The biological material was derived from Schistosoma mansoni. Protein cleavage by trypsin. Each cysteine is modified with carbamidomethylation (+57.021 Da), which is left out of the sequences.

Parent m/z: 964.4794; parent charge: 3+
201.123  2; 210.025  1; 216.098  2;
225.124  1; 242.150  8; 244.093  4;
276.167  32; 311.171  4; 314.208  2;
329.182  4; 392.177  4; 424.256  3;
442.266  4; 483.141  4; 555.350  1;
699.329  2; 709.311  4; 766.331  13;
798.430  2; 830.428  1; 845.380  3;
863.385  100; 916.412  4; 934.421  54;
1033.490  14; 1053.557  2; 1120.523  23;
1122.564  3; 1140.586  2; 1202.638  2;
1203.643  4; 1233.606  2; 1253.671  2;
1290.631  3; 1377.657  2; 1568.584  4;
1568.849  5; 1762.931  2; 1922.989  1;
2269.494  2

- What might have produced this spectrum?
  IQSLLDQTATSIQDSGLSVAPGGSSSDTR
ID confidence: 99%

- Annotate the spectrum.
  y9 (863.39); y10 (934.42); y2 (276.17); y12 (1120.52); y11 (1033.49); y8 (766.33); b2 (242.15); b3 (329.18); y7 (709.31); b3-H2O (311.17); y10-H2O (916.41); b4 (442.27); internal DQ (244.09); y9-H2O (845.38); b4-H2O (424.26); y14 (1290.63); b12-H2O (1253.67); internal QS (216.10); internal SLL (314.21); b10-H2O (1053.56); b11-H2O (1140.59); internal SL (201.12); y13 (1233.61); b7 (798.43); y15 (1377.66); b2-NH3 (225.12); b5 (555.35)

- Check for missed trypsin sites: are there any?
  No, none.

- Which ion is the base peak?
  The annotation at m/z 863.385 is y9, which stands for the last 9 residues (PGGSSSDTR), charge 1+.

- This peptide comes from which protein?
  GRIP domain-containing protein (A0A3Q0KLK8), residues 81 to 109.